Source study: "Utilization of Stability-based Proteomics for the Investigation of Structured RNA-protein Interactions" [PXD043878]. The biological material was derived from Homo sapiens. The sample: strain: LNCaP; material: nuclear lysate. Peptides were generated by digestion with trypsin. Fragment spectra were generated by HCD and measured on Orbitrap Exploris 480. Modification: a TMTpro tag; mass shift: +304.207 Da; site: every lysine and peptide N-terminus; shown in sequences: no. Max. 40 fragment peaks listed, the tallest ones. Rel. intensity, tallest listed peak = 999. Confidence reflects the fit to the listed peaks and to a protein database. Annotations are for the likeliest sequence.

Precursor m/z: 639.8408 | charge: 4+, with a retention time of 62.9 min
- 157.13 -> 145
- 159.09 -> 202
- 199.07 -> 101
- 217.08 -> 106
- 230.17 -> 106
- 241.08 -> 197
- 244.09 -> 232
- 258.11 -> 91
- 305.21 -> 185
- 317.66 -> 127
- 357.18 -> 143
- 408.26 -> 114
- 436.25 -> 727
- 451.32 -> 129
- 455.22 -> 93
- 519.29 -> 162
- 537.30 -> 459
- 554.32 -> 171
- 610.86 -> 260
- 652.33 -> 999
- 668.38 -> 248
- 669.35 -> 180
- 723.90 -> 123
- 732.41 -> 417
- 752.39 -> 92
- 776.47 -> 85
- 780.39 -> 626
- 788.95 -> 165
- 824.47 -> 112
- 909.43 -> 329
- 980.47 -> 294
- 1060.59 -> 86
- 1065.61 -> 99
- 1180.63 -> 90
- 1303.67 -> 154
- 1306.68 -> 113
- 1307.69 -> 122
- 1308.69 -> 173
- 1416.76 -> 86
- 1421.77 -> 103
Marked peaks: y1 (451.32); y5²⁺ (554.32); y6²⁺ (610.86); y7²⁺ (668.38); y8²⁺ (732.41); y9²⁺ (788.95); y10²⁺ (824.47); b1 (436.25); b2 (537.30); b3 (652.33); b4 (780.39); b5 (909.43); b6 (980.47); y3-NH3 (776.47); y8-NH3²⁺ (723.90); b2-H2O (519.29); a1 (408.26); a4 (752.39); internal TD-H2O (199.07); internal TD (217.08); internal DQ (244.09); internal QE (258.11); internal IQD (357.18); imm(W) (159.09); tag ion (305.21)
Best match: MTDQEAIQDLWQWRK
Estimated confidence: near certain
Close rivals: n/a
Modified residues: only the fixed ones | Molecular formula: C102[13C]14H180N26[15N]4O32S | Error: -4.3 ppm | Bonds covered: 11 of 14 | Protein: Nucleophosmin (NPM1, P06748) | Taxon: Homo sapiens | Measured neutral mass: 2555.334 Da | Order not fixed by the main ion series: W11-R14